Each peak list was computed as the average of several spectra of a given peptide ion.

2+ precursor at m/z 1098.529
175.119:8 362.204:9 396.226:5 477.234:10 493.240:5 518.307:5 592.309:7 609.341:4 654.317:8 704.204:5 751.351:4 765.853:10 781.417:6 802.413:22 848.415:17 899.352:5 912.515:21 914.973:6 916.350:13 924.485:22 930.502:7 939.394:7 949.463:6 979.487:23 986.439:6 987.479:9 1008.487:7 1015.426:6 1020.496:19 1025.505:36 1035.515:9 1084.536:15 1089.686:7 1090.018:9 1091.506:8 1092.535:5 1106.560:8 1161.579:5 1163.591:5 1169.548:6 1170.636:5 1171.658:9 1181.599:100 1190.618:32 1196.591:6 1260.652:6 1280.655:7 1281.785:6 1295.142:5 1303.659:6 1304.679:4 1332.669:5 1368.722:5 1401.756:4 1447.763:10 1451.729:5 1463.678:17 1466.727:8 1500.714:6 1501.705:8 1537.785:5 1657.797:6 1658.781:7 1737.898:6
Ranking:
1. RMQAAGAQAYLVN(+0.98)TGWN(+0.98)GTGK, 0.90
Calculated mass: 2195.0430 Da; Cleavages seen: 6 of 20; Taxon: Escherichia coli
Identified fragments:
362.20: y4
477.23: y5 +N(+0.98)
1035.52: y10
1020.50: y20++
1161.58: b11
1260.65: b12 +V
1025.51: b20++
1090.02: parent-NH3++

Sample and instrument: The sample is from Escherichia coli. Peptides were fragmented with HCD.